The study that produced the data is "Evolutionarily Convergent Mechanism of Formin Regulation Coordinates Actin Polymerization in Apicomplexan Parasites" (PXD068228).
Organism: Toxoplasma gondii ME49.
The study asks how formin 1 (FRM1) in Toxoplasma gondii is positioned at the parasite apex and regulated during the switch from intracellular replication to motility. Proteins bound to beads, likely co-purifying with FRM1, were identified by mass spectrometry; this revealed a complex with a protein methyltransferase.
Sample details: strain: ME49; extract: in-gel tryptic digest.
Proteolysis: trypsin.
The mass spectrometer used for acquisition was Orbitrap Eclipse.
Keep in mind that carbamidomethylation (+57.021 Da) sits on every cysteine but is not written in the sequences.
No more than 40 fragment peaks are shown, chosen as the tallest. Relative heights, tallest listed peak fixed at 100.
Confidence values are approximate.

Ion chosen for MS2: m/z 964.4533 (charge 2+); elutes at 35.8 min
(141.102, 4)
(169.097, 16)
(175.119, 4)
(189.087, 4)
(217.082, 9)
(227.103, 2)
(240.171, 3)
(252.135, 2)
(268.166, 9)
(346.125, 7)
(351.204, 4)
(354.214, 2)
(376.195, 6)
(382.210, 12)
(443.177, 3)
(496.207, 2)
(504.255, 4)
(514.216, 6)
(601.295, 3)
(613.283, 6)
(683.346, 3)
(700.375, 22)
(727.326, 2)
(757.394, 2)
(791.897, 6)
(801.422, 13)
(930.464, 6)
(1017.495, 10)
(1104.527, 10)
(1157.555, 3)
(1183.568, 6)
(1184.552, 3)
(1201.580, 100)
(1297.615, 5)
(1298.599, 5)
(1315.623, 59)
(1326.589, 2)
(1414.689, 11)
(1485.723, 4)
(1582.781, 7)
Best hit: SEEPAVNPSSETPVQGGSR
Posterior probability: 0.99
Cleavages seen: 14 of 18; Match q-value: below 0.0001; From protein: Chitobiosyldiphosphodolichol beta-mannosyltransferase (TGME49_230590, S8GB19); Protein positions: 588-606; Taxon: Toxoplasma gondii; Neutral mass: 1926.892 Da
Labelled peaks:
internal-PA-CO: 141.102
internal-PA: 169.097
y1: 175.119
a2: 189.087
b2: 217.082
internal-EP: 227.103
internal-PAV: 268.166
b3: 346.125
y4: 376.195
internal-PAVN: 382.210
b4: 443.177
b5-H2O: 496.207
y5: 504.255
b5: 514.216
y12++: 601.295
b6: 613.283
y7-NH3: 683.346
y7: 700.375
b7: 727.326
y16++: 791.897
y8: 801.422
y9: 930.464
y10: 1017.495
y11: 1104.527
y12-H2O: 1183.568
y12-NH3: 1184.552
y12: 1201.580
y13-H2O: 1297.615
y13-NH3: 1298.599
y13: 1315.623
y14: 1414.689
y15: 1485.723
y16: 1582.781